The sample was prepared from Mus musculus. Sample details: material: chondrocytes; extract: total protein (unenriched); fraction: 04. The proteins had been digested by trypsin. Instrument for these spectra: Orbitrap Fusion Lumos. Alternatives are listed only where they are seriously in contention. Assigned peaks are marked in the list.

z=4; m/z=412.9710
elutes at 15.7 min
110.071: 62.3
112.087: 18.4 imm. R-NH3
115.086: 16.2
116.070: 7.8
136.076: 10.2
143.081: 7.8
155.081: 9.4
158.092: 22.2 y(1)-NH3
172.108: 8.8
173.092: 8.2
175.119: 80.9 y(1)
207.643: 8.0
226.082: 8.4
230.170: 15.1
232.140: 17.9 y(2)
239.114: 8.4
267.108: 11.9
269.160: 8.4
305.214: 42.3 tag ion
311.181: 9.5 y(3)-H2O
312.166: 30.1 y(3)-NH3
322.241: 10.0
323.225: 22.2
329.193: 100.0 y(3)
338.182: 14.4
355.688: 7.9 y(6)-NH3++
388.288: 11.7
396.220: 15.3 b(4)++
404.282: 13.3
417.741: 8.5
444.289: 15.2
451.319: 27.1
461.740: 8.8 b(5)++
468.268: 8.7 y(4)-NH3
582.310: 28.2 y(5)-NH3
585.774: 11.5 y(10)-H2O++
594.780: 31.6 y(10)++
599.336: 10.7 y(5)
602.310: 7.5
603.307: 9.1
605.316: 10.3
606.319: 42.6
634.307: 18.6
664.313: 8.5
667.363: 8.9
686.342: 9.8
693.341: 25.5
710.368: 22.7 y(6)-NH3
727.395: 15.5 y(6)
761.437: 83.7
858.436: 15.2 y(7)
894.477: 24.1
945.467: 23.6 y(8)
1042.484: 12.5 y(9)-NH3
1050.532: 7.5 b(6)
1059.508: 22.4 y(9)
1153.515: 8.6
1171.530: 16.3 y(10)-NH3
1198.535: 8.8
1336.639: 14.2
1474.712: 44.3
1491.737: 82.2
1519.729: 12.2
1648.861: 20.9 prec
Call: [TMTpro]-RENSMQNRPGR - near certain, 99%
Elemental formula: C59[13C]7H114N24[15N]2O21S; Monoisotopic mass: 1647.8548 Da; Bonds covered: 9 of 10; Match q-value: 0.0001; From protein: Tudor domain-containing protein 3 (Tdrd3, Q91W18); Taxon: Mus musculus